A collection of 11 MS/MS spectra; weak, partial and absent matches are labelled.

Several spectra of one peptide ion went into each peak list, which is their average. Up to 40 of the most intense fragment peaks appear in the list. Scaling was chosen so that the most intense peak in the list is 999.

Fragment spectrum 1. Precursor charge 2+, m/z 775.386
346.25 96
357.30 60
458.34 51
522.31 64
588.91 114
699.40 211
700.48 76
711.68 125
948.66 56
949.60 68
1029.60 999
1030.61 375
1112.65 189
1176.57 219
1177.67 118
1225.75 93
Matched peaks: 1029.60 is y9; 1176.57 is y10; 588.91 is y10^2+; 357.30 is b3-NH3; 699.40 is b6-H2O; 346.25 is a3; 700.48 is b6-H2O isotope; 1030.61 is y9 isotope; 1177.67 is y10 isotope
Possible identities: {"M(+15.99)LLM(+15.99)PVEPFEPSK": 0.60}

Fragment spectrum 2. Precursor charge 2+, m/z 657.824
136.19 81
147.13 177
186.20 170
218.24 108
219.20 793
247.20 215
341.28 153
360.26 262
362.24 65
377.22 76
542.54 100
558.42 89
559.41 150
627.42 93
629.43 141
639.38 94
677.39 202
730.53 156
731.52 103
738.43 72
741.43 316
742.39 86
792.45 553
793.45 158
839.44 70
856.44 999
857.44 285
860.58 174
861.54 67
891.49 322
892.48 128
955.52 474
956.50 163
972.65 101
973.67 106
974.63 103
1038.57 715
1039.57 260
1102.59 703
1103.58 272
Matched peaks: 147.13 is y1; 218.24 is y2; 627.42 is y5; 741.43 is y6; 856.44 is y7; 955.52 is y8; 1102.59 is y9; 360.26 is b3; 362.24 is y6-H2O^2+; 839.44 is y7-NH3; 742.39 is y6 isotope; 857.44 is y7 isotope; 956.50 is y8 isotope; 1103.58 is y9 isotope
Possible identities: {"LVFVDNM(+15.99)DFAK": 0.99}

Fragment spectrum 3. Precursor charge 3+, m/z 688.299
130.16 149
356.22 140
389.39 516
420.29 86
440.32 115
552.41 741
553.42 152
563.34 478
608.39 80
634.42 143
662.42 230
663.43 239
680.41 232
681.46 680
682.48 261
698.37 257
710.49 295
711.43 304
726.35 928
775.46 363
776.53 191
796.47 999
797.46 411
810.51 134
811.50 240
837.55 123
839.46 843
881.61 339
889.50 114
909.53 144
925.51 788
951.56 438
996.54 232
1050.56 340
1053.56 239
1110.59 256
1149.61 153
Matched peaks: 389.39 is y3; 552.41 is y4; 681.46 is y5; 796.47 is y6; 925.51 is y7; 996.54 is y8; 1053.56 is y9; 1110.59 is y10; 563.34 is b4; 726.35 is b5; 839.46 is b6; 634.42 is b11^2+; 663.43 is y5-H2O; 698.37 is a5; 811.50 is a6; 420.29 is a3 or b6^2+; 553.42 is y4 isotope; 682.48 is y5 isotope; 797.46 is y6 isotope
Possible identities: {"M(+15.99)HYDYINGGAEDEYTLR": 0.99}

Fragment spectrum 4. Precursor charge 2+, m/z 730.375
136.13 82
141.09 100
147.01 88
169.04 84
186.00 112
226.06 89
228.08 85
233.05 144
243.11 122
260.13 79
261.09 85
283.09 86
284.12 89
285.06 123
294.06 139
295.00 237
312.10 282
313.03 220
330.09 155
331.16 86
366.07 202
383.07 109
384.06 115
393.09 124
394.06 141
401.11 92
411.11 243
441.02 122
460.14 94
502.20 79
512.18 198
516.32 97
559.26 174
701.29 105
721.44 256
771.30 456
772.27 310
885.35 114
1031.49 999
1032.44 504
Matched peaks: 147.01 is y1; 260.13 is y2; 331.16 is y3; 460.14 is y4; 559.26 is y5; 771.30 is y7; 1031.49 is y9; 516.32 is y9^2+; 186.00 is b2; 330.09 is b4; 169.04 is b2-NH3; 226.06 is b3-NH3; 312.10 is b4-H2O; 411.11 is b5-H2O; 401.11 is a5; 243.11 is b3 or y2-NH3; 721.44 is parent-H2O^2+; 136.13 is Imm-Y; 1032.44 is y9 isotope
Possible identities: {"QGGSVPYPDVEAIK": 0.99}

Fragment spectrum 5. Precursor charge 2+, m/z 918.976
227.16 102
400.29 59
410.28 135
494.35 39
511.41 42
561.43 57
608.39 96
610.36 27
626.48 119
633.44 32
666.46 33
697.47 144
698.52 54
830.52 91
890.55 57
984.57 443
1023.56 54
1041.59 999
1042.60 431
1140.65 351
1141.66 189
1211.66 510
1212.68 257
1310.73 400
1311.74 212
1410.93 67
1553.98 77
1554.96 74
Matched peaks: 830.52 is y8; 984.57 is y10; 1041.59 is y11; 1140.65 is y12; 1211.66 is y13; 1310.73 is y14; 1553.98 is y17; 626.48 is b7; 697.47 is b8; 1023.56 is y11-H2O; 410.28 is b5-H2O; 608.39 is b7-H2O; 400.29 is a5; 698.52 is b8 isotope; 1042.60 is y11 isotope; 1141.66 is y12 isotope; 1212.68 is y13 isotope; 1311.74 is y14 isotope; 1554.96 is y17 isotope
Possible identities: {"PSVGSVVAVGPGPLGEDGSR": 0.90}

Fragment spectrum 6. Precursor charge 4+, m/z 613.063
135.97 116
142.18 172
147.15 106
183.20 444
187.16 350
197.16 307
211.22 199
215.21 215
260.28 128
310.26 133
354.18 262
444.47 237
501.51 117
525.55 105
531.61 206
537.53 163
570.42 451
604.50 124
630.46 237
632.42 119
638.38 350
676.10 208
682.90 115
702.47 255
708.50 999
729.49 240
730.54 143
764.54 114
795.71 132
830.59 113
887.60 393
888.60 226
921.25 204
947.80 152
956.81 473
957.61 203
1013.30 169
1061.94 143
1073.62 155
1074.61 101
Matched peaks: 147.15 is y1; 501.51 is y4; 630.46 is y5; 729.49 is y6; 830.59 is y7; 887.60 is y8; 444.47 is y8^2+; 1073.62 is y10; 537.53 is y10^2+; 795.71 is y15^2+; 921.25 is y18^2+; 956.81 is y19^2+; 638.38 is y19^3+; 1013.30 is y20^2+; 676.10 is y20^3+; 1061.94 is y21^2+; 215.21 is b2; 197.16 is b2-H2O; 310.26 is b3-H2O; 187.16 is a2; 708.50 is b15-H2O^2+ or y21^3+; 730.54 is y6 isotope; 888.60 is y8 isotope; 1074.61 is y10 isotope
Possible identities: {"LTLPLAGGHATDNDGEGTVERPTK": 0.99}

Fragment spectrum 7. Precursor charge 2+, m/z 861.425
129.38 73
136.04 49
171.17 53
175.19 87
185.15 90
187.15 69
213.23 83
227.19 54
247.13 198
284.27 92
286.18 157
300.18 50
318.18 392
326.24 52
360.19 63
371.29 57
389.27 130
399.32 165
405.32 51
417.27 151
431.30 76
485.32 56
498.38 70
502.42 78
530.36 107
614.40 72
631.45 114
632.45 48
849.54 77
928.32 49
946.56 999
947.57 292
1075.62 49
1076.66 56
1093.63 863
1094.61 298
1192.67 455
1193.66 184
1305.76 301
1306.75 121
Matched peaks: 175.19 is y1; 405.32 is y3; 631.45 is y5; 849.54 is y7; 946.56 is y8; 1093.63 is y9; 1192.67 is y10; 1305.76 is y11; 247.13 is b2; 318.18 is b3; 417.27 is b4; 530.36 is b5; 614.40 is y5-NH3; 1075.62 is y9-H2O; 1076.66 is y9-NH3; 300.18 is b3-H2O; 399.32 is b4-H2O; 389.27 is a4; 502.42 is a5; 632.45 is y5 isotope; 947.57 is y8 isotope; 1094.61 is y9 isotope; 1193.66 is y10 isotope; 1306.75 is y11 isotope
Possible identities: {"MDAVLVFPSMPEVMR": 0.99}

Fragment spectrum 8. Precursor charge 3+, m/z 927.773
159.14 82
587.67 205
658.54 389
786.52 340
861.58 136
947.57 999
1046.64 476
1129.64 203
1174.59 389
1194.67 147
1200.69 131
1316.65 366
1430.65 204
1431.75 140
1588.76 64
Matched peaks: 947.57 is y9; 1046.64 is y10; 658.54 is b6; 786.52 is b7; 1174.59 is b11; 587.67 is b11^2+; 1316.65 is b13; 1430.65 is b14; 1588.76 is b16; 1431.75 is b14 isotope
Possible identities: {"LRGEAMQDASDAANSAM(+15.99)VSVIGLDSEK": 0.90}

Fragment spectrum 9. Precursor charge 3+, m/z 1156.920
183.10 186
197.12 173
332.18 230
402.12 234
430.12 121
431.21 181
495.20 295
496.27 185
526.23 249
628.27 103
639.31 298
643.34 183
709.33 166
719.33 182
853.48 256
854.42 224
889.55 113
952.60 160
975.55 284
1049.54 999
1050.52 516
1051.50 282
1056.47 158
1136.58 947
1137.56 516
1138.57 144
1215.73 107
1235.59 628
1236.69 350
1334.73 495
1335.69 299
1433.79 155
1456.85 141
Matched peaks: 332.18 is y3; 495.20 is y4; 709.33 is y6; 853.48 is y8; 952.60 is y9; 1049.54 is y10; 1136.58 is y11; 1235.59 is y12; 1334.73 is y13; 1433.79 is y14; 643.34 is b6; 1050.52 is y10 isotope; 1137.56 is y11 isotope; 1236.69 is y12 isotope; 1335.69 is y13 isotope
Possible identities: {"LVSVDELLDADEVFC(+57.02)TGTAVVVSPVGSITYQGK": 0.90}

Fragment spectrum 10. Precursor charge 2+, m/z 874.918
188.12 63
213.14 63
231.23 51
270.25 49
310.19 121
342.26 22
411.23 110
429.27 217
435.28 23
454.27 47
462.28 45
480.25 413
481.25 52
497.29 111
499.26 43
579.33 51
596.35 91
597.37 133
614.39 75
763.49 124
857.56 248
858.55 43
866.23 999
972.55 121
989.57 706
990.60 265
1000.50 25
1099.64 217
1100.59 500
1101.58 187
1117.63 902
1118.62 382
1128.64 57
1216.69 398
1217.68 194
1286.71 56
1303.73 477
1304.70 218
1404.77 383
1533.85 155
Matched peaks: 989.57 is y8; 1117.63 is y9; 1216.69 is y10; 1303.73 is y11; 1404.77 is y12; 1533.85 is y13; 972.55 is y8-NH3; 1100.59 is y9-NH3; 1286.71 is y11-NH3; 429.27 is b4-NH3; 614.39 is b6-H2O; 188.12 is a2; 857.56 is y7-H2O or b8-NH3; 1099.64 is y9-H2O or b10-NH3; 866.23 is parent-H2O^2+; 990.60 is y8 isotope; 1101.58 is y9-NH3 isotope; 1118.62 is y9 isotope; 1217.68 is y10 isotope; 1304.70 is y11 isotope
Possible identities: {"QSETSVQNLEDELTR": 0.90}

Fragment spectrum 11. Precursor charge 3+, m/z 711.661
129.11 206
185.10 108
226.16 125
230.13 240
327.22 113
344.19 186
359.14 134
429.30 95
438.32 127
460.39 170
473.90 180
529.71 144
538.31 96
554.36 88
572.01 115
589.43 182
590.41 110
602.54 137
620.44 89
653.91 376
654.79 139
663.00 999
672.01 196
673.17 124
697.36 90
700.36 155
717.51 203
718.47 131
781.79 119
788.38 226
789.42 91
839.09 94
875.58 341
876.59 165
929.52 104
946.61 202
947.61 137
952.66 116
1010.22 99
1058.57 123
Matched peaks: 460.39 is y4; 589.43 is y5; 717.51 is y6; 788.38 is y7; 875.58 is y8; 438.32 is y8^2+; 946.61 is y9; 473.90 is y9^2+; 538.31 is y10^2+; 781.79 is y14^2+; 839.09 is y15^2+; 952.66 is y17^2+; 230.13 is b2; 344.19 is b3; 929.52 is b8; 1058.57 is b9; 663.00 is b18^3+; 327.22 is b3-NH3; 554.36 is b5-H2O; 429.30 is a4; 789.42 is y7 isotope; 876.59 is y8 isotope; 947.61 is y9 isotope
Possible identities: {"N(+0.98)NNIDKDNEEASAQEANKK": 0.70, "NN(+0.98)NIDKDNEEASAQEANKK": 0.25}

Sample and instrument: Biological source: Zea mays. Fragmentation method: HCD. Fragment tolerance: 0.5 m/z.